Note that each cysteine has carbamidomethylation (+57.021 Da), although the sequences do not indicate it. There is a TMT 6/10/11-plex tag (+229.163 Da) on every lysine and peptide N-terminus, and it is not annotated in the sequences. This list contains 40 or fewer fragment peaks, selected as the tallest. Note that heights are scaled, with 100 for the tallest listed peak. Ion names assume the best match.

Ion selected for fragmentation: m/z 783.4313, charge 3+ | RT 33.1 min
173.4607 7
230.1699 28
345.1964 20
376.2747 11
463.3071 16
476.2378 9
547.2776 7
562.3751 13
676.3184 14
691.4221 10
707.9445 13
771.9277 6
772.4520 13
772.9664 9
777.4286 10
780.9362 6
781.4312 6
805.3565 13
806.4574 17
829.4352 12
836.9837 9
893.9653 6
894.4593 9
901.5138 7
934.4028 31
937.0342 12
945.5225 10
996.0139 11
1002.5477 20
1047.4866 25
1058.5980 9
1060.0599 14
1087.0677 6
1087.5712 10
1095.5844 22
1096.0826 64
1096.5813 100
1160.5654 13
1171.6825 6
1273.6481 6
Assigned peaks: 230.1699 = tag ion | 345.1964 = b1 | 376.2747 = y1 | 463.3071 = y2 | 476.2378 = b2 | 547.2776 = b3 | 562.3751 = y3 | 676.3184 = b4 | 691.4221 = y4 | 707.9445 = y10 2+ | 771.9277 = b11 2+ | 772.4520 = y11 2+ | 777.4286 = precursor-H2O 3+ | 805.3565 = b5 | 806.4574 = y5 | 829.4352 = b12 2+ | 836.9837 = y12 2+ | 893.9653 = b13 2+ | 894.4593 = b13 2+ isotope | 901.5138 = y13 2+ | 934.4028 = b6 | 937.0342 = y14 2+ | 945.5225 = y6-NH3 | 1002.5477 = y15 2+ | 1047.4866 = b7 | 1058.5980 = y7-NH3 | 1160.5654 = b8 | 1171.6825 = y8-NH3 | 1273.6481 = b9
Candidate: DMAEEELIILRDEVSK
P(correct): 99%
Formula: C96[13C]8H176N22[15N]2O34S
Intensity explained: 59%
Precursor neutral mass: 2347.272 Da
Residues the ladder does not order: L10-R11

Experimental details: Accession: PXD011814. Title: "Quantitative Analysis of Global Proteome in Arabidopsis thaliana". Organism(s): Arabidopsis thaliana. The sample: material: seedling. Enzyme: trypsin. The mass spectrometer used was Q Exactive, with HCD as the fragmentation method.